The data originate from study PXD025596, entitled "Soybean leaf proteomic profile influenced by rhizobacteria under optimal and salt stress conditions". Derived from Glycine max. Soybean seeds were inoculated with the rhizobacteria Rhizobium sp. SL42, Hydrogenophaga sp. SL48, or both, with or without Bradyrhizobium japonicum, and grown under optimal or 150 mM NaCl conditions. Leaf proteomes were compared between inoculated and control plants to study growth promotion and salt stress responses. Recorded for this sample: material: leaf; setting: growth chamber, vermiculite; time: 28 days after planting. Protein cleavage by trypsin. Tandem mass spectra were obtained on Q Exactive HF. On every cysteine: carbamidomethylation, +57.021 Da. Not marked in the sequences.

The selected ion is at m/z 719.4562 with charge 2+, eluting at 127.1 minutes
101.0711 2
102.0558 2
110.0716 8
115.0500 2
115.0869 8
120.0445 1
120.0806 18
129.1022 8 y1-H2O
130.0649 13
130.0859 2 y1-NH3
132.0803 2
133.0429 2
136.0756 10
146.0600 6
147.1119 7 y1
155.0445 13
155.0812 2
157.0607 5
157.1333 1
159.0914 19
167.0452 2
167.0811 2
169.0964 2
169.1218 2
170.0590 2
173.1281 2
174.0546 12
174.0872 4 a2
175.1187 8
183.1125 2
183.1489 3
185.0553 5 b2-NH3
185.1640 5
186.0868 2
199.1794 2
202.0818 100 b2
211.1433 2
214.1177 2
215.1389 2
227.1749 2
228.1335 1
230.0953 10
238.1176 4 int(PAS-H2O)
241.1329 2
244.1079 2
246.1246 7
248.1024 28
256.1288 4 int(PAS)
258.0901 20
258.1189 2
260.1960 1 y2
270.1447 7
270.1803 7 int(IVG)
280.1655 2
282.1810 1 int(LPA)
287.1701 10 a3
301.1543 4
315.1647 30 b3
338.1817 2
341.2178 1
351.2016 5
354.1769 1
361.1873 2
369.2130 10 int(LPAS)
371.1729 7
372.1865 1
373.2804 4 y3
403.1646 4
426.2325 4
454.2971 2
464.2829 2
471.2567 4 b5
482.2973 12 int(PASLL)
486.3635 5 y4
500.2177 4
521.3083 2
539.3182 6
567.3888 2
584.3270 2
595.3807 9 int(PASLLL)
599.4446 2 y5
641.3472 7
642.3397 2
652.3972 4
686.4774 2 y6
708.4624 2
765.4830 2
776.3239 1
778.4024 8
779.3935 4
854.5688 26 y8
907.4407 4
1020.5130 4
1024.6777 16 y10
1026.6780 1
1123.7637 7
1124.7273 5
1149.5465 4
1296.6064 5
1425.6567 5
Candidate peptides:
#1 SNIVGLPASLLLLK (99%)
Molecular formula: C67H120N16O18 | Precursor error: +0.8 ppm | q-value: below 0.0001 | Order not shown by the fragments: S1-N2, P7-A8